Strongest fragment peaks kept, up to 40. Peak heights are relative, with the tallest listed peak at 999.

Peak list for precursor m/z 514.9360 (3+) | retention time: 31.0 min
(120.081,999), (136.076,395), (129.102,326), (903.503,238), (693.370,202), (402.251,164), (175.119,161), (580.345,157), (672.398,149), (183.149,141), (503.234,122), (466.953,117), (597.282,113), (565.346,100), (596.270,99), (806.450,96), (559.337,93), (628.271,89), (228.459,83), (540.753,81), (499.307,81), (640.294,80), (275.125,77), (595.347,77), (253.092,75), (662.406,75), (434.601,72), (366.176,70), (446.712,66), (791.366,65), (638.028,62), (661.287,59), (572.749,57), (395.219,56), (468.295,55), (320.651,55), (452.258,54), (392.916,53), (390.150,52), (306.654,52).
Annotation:
175.119: y1
693.370: y5
806.450: y6
903.503: y7
452.258: y7++
275.125: b2
390.150: b3
503.234: b4
640.294: b5
320.651: b5++
395.219: y6-NH3++
366.176: HDI internal
136.076: Y immonium
Assignment: HHDIHPINQYLR (0.99)
Elemental formula: C69H103N23O18
Calculated monoisotopic mass: 1541.7851 Da
Matched intensity: 32%
Protein's organism: Homo sapiens

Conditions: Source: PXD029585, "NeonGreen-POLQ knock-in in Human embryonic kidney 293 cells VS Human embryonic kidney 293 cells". The sample comes from Homo sapiens. Experimental condition: strain: HEK-293T; material: nuclear extract; extract: mNeonGreen-Trap immunoprecipitation. Proteolysis: trypsin. Mass spectrometer: Orbitrap Exploris 480. Fragmentation method: HCD.